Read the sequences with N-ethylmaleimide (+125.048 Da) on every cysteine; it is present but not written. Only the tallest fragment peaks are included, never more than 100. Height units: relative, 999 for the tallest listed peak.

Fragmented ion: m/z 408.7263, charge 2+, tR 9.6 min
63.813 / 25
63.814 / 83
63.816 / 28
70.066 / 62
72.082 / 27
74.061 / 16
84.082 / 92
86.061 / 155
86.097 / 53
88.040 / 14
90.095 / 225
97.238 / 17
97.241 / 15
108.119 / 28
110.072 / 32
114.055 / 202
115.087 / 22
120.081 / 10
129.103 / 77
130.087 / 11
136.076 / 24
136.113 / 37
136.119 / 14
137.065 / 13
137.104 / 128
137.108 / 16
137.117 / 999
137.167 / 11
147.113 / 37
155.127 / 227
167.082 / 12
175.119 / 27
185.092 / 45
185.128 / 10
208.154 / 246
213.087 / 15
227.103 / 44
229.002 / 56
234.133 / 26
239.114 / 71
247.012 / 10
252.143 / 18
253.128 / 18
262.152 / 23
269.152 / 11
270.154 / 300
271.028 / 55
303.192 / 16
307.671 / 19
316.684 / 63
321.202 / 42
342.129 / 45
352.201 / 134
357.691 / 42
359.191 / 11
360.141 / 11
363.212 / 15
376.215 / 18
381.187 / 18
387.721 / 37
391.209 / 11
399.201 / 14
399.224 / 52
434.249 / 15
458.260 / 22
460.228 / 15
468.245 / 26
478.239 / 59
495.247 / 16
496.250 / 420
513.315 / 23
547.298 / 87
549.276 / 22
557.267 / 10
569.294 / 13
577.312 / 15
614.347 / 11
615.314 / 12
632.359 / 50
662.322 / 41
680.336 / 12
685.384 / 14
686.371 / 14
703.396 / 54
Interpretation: K[+8.0142]SPPEDK[+8.0142] (prob. 0.65) / K[+8.0142]SPEPDK[+8.0142] (prob. 0.10) / anything else (prob. 0.25)
The peaks leave doubt about the order of one residue pair.
Observed mass: 815.438 Da
Fragment annotation (first sequence): 70.066 (imm P), 88.040 (imm D), 137.117 (y1-H2O+), 155.127 (y1+), 252.143 (y2-H2O+), 253.128 (y2-NH3+), 270.154 (y2+), 303.192 (b3-H2O+), 321.202 (b3+), 342.129 (int. PED), 381.187 (y3-H2O+), 399.201 (y3+), 478.239 (y4-H2O+), 496.250 (y4+), 547.298 (b5+), 662.322 (b6+), 680.336 (y6+)

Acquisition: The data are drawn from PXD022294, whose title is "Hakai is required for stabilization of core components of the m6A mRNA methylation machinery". The sample is from Drosophila melanogaster. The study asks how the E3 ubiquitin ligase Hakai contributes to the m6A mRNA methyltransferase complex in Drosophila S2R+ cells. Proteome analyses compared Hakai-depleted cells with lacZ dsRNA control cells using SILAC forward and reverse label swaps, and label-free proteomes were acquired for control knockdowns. Digestion was done with trypsin. Precursors were fragmented using HCD; instrument: Q Exactive Plus.